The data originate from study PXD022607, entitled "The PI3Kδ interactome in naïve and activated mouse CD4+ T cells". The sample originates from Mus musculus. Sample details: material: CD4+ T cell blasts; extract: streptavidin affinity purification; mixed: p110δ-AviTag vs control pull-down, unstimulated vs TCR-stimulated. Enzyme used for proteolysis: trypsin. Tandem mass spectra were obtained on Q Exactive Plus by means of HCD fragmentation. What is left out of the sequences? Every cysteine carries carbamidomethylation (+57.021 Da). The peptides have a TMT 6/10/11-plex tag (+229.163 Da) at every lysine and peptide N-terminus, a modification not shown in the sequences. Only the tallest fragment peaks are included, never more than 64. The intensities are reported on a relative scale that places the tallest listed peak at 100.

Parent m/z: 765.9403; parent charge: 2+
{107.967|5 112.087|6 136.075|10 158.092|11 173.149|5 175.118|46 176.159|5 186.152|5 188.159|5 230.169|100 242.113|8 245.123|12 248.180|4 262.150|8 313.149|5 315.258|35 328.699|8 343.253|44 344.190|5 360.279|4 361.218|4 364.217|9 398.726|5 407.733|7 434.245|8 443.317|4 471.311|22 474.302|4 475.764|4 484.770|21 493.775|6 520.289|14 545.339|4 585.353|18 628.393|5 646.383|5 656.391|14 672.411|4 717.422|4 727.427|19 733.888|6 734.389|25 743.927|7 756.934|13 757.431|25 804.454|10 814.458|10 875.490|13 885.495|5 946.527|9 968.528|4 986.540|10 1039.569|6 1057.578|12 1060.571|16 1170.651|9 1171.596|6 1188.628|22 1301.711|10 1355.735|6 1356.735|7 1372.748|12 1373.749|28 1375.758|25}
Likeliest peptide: LQNAASATALVSR [0.99]
PTMs: only the fixed ones | Chemical formula: C62[13C]4H116N19[15N]O21 | Mass error: -4.4 ppm | Share of listed intensity explained: 66% | Protein match: Transcriptional repressor p66 alpha (Gatad2a, Q8CHY6) | Residues: 548-560 | Measured neutral mass: 1529.866 Da | Stretches of unproven order: none
Annotation: imm R-NH3 112.087, y1-NH3 158.092, y1 175.118, whole tag 230.169, y2-NH3 245.123, y2 262.150, a1 315.258, b1 343.253, y3-NH3 344.190, y3 361.218, a2 443.317, b2 471.311, y4 474.302, y5 545.339, b3 585.353, a4 628.393, y6 646.383, b4 656.391, y7 717.422, b5 727.427, p-H2O++ 756.934, p-NH3++ 757.431, y8 804.454, b6 814.458, y9 875.490, b7 885.495, y10 946.527, b8-H2O 968.528, b8 986.540, b9-H2O 1039.569, b9 1057.578, y11 1060.571, y12-NH3 1171.596, y12 1188.628